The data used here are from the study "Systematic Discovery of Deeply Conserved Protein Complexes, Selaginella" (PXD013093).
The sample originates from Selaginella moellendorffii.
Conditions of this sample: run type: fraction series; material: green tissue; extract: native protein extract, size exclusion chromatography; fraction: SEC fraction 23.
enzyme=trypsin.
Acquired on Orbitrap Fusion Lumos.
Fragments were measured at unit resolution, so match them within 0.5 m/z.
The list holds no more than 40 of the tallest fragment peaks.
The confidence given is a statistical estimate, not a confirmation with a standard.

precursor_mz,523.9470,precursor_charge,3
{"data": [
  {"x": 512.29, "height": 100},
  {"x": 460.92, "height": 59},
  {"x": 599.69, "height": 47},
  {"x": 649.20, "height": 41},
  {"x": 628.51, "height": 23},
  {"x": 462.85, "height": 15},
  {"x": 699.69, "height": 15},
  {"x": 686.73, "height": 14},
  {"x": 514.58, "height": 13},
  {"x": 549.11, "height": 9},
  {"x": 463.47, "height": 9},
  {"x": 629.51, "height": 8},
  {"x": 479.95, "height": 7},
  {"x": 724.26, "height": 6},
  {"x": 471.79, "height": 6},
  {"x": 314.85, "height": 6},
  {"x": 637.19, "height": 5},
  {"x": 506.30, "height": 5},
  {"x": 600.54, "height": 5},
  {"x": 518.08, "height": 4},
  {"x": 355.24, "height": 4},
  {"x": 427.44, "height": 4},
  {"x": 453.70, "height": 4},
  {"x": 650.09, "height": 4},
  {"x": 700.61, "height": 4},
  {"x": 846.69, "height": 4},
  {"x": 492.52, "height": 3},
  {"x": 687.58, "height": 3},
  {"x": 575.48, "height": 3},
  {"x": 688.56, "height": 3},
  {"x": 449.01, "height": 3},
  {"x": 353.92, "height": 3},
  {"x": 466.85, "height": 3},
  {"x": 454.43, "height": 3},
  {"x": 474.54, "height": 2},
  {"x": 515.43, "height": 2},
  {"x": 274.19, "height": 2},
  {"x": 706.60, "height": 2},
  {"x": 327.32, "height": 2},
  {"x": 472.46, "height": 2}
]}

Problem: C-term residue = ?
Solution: It is lysine (K).

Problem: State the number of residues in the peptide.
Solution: Number of residues: 15.

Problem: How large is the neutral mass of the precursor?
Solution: 1568.819 Da. Working: subtract the proton mass 1.00728 from the m/z, then multiply by 3.

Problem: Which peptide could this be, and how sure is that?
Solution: DGTVTIHFAPAIAEK
Posterior probability: 99%

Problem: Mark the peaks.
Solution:
y6: 628.51
y8: 846.69
y9++: 492.52
y10++: 549.11
y11++: 599.69
y12++: 649.20
b3: 274.19
b4-H2O: 355.24
b9-H2O++: 462.85
y13++ or y7: 699.69
y6 iso1: 629.51

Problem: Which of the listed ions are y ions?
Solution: y6, y8, y9, y10, y11 and y12.

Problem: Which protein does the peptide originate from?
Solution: Bet v I/Major latex protein domain-containing protein (SELMODRAFT_415117, D8RV30), residues 44 to 58 (other genes whose proteins hold it: 1).

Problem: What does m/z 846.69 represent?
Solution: The m/z 846.69 peak is y8, meaning the last 8 residues (FAPAIAEK), charge 1+.

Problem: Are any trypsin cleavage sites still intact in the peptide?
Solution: Zero missed sites.